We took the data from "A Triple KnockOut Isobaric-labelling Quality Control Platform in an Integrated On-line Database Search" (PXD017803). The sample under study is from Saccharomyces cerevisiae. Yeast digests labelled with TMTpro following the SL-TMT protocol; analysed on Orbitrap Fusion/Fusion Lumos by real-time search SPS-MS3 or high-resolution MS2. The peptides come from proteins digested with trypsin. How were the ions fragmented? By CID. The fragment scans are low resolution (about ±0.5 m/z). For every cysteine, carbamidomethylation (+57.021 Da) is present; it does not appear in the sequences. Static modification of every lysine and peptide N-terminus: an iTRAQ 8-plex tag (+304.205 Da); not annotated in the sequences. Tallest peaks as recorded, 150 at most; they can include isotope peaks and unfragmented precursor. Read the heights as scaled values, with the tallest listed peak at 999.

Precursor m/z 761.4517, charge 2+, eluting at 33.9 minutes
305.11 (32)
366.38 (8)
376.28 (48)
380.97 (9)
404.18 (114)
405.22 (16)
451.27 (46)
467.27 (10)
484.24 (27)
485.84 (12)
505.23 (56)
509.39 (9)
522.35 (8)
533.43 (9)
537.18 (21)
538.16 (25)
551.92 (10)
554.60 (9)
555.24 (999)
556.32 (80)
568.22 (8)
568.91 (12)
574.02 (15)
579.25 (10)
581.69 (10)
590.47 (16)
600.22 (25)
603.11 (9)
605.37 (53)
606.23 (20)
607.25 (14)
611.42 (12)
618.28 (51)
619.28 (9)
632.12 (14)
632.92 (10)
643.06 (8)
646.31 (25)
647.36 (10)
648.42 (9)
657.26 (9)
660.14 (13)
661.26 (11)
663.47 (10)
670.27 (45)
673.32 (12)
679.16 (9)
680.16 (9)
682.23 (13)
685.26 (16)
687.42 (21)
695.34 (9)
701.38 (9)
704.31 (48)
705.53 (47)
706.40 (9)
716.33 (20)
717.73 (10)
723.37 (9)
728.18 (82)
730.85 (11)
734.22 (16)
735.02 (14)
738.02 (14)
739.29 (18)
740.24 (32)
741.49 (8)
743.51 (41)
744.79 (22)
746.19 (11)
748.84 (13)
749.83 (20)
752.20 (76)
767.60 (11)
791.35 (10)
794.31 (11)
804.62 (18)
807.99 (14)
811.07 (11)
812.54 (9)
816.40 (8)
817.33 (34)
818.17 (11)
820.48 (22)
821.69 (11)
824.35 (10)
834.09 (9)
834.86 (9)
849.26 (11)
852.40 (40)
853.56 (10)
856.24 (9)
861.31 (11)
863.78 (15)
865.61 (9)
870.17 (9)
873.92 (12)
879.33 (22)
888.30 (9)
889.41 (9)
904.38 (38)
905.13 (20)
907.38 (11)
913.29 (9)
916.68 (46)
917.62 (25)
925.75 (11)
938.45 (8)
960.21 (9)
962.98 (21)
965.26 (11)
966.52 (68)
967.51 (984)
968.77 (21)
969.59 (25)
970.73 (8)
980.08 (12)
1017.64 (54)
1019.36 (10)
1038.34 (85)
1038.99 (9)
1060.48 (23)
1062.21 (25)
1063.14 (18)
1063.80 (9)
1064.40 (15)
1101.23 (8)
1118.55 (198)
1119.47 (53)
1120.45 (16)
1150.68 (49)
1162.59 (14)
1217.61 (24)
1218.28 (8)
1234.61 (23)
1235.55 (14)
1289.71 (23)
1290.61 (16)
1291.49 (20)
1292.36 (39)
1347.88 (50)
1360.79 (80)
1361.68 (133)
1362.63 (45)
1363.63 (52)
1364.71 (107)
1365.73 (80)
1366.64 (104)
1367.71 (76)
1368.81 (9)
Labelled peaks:
- y4, 484.24
- y5, 555.24
- y6, 670.27
- y7, 817.33
- y8, 904.38
- y10, 1118.55
- b1, 404.18
- b2, 505.23
- b3, 618.28
- b5, 852.40
- b6, 967.51
- b7, 1038.34
- b9, 1234.61
- y5-17, 538.16
- b4-18, 687.42
- a1, 376.28
- b1 13C, 405.22
- y5 13C, 556.32
- b3 13C, 619.28
- y7 13C, 818.17
- b5 13C, 853.56
- y10 13C, 1119.47
- b9 13C, 1235.55
Call: VTLSFDAPVIR
ID confidence: confident
Calculated mass: 1520.8869 Da
Error: +1.3 ppm
Explained intensity: 52%
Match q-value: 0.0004
Protein: Ribosomal RNA small subunit methyltransferase NEP1 (EMG1, Q06287)
Order not shown by the fragments: P8-V9, I10-R11